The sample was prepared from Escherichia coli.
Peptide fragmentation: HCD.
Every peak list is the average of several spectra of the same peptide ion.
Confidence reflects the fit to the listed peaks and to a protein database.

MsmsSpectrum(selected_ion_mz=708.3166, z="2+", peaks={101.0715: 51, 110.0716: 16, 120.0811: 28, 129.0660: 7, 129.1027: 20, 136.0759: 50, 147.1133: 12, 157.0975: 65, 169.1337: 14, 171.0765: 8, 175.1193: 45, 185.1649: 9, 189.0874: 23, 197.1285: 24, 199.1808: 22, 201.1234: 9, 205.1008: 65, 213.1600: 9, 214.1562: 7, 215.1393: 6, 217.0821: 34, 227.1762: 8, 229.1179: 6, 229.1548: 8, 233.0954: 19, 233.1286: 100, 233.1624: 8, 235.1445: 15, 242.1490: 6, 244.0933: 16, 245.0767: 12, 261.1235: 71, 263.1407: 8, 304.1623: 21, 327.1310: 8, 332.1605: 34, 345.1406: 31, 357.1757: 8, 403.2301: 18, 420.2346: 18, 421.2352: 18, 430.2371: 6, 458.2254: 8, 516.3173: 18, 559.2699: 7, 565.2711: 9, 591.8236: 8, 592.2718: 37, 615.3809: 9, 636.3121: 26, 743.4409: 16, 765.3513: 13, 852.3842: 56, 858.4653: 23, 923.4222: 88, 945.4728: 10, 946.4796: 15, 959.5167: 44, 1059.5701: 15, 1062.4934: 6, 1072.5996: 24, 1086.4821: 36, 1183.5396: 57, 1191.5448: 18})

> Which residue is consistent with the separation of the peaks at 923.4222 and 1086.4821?
The gap comes to 163.0599. The residue that fits is tyrosine (Y), residue mass 163.0633.

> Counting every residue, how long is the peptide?
The peptide has 12 residues.

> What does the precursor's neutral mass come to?
1414.619 Da, found by subtracting 1.00728 from the m/z and multiplying the difference by 2.

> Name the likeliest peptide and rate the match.
* TMPYASEANFER [99%]

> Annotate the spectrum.
120.0811: Imm-F | 136.0759: Imm-Y | 175.1193: y1+ | 205.1008: a2+ | 233.0954: b2+ | 304.1623: y2+ | 332.1605: internal PYA | 565.2711: y4+ | 592.2718: y10++ | 636.3121: y5+ | 765.3513: y6+ | 852.3842: y7+ | 923.4222: y8+ | 1086.4821: y9+ | 1183.5396: y10+

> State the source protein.
Superoxide oxidase CybB (cybB, P0ABE5), residues 118 to 129.

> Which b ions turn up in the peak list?
b2.

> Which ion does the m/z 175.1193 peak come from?
The annotation at m/z 175.1193 is y1+, which stands for the last residue (R), charge 1+.